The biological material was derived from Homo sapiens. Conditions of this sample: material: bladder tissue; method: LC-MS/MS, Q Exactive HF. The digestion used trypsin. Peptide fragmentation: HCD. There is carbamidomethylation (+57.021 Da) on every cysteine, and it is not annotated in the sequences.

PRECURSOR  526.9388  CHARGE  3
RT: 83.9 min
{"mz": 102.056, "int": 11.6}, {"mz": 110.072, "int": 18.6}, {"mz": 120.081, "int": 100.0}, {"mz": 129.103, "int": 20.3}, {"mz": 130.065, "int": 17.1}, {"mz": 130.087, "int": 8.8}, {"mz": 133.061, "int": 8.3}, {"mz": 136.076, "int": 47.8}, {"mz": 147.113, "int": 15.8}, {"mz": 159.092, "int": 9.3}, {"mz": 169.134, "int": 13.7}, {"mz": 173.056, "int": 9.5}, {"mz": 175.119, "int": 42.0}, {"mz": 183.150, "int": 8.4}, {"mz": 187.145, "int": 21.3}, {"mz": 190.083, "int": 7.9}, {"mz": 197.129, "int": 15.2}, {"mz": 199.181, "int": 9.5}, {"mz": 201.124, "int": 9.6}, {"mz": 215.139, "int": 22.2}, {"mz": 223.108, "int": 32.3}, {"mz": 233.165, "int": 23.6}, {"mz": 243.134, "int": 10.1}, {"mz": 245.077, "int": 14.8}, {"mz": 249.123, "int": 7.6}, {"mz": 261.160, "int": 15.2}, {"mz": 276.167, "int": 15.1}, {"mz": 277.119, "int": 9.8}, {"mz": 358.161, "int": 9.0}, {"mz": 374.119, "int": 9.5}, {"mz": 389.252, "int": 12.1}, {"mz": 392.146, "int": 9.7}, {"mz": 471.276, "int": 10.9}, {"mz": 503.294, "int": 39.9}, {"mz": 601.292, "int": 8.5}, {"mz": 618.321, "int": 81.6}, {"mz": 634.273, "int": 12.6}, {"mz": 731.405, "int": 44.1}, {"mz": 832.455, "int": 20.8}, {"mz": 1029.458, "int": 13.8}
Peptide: LFEDELTLDNLTR
Reliability: 0.99
Mods: none; Formula: C69H111N17O25; Explained intensity: 68%; From protein: Mitochondrial proton/calcium exchanger protein (LETM1, O95202); Residues: 311-323; Protein's organism: Homo sapiens; Order not fixed by the main ion series: L1-F2, E3-E5
Matched peaks: 175.119 [y1], 276.167 [y2], 389.252 [y3], 503.294 [y4], 618.321 [y5], 731.405 [y6], 832.455 [y7], 261.160 [b2], 634.273 [b5], 601.292 [y5-NH3], 233.165 [a2], 187.145 [internal LT-CO], 197.129 [internal LT-H2O], 215.139 [internal LT], 243.134 [internal EL], 245.077 [internal ED], 249.123 [internal FE-CO], 277.119 [internal FE], 358.161 [internal DEL], 374.119 [internal EDE], 392.146 [internal FED], 102.056 [Imm-E], 120.081 [Imm-F]